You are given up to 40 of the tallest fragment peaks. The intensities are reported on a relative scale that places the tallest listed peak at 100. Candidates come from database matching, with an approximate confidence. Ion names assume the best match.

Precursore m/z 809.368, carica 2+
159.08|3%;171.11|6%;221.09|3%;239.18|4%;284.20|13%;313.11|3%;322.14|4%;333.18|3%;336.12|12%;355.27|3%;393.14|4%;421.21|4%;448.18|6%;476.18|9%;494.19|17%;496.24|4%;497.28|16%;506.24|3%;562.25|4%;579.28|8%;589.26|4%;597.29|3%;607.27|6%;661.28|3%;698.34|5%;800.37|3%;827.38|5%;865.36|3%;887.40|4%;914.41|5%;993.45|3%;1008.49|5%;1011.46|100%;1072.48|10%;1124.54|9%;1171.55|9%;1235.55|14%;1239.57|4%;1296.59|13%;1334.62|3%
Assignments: no ion series assigned
Peptide call: no confident match
Precursor neutral mass: 1616.721 Da

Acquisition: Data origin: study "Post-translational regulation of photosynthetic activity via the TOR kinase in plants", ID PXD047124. Sample: Nicotiana benthamiana. Sample details: material: leaf; treatment: biotin labelling; extract: streptavidin enrichment of biotinylated proteins. The protease used was trypsin. Recorded with HCD fragmentation (instrument: Q Exactive).